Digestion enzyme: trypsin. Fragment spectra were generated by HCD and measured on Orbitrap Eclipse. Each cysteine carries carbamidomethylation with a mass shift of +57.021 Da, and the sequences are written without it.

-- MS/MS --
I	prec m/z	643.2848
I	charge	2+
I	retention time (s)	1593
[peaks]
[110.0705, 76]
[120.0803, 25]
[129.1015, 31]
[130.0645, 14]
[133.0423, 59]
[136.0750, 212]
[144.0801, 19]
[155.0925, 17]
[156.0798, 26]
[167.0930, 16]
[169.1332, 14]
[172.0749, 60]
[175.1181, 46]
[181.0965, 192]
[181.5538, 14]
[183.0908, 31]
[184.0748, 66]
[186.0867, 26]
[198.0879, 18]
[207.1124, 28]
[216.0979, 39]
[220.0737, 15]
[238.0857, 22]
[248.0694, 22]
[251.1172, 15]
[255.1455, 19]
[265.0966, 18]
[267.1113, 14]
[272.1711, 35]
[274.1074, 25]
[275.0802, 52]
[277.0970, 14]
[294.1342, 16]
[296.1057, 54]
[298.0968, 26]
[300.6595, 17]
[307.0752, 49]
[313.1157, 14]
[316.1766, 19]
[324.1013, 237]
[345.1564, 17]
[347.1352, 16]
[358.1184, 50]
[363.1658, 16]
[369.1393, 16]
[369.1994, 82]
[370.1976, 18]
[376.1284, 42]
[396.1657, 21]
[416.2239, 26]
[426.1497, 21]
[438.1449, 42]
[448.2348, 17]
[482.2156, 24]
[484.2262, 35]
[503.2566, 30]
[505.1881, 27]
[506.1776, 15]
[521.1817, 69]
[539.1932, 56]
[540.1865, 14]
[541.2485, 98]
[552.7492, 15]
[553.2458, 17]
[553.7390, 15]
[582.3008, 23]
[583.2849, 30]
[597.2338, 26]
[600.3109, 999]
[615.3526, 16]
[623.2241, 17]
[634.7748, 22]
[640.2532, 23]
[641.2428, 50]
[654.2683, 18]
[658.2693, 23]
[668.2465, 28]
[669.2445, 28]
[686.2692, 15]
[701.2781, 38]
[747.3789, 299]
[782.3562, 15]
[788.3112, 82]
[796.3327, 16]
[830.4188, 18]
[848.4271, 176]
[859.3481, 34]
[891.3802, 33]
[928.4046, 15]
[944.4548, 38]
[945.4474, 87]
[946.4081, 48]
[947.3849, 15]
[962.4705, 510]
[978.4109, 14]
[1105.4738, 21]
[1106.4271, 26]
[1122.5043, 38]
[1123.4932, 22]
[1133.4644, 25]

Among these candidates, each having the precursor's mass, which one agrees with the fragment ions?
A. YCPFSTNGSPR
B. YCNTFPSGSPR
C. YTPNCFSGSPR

YCNTFPSGSPR, option B.

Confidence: very strong, 99%
Marked peaks:
m/z 175.1181: y1
m/z 272.1711: y2
m/z 416.2239: y4
m/z 503.2566: y5
m/z 600.3109: y6
m/z 300.6595: y6²⁺
m/z 747.3789: y7
m/z 848.4271: y8
m/z 962.4705: y9
m/z 1122.5043: y10
m/z 324.1013: b2
m/z 438.1449: b3
m/z 539.1932: b4
m/z 255.1455: y2-NH3
m/z 582.3008: y6-H2O
m/z 583.2849: y6-NH3
m/z 830.4188: y8-H2O
m/z 944.4548: y9-H2O
m/z 945.4474: y9-NH3
m/z 1105.4738: y10-NH3
m/z 552.7492: y10-H2O²⁺
m/z 553.2458: y10-NH3²⁺
m/z 521.1817: b4-H2O
m/z 668.2465: b5-H2O
m/z 296.1057: a2
m/z 634.7748: p-NH3²⁺
m/z 198.0879: int(NT-H2O)
m/z 216.0979: int(NT)
m/z 275.0802: int(CN)
m/z 345.1564: int(NTF-H2O)
m/z 358.1184: int(CNT-H2O)
m/z 363.1658: int(NTF)
m/z 376.1284: int(CNT)
m/z 120.0803: Imm-F
m/z 133.0423: Imm-C(cam)
m/z 136.0750: Imm-Y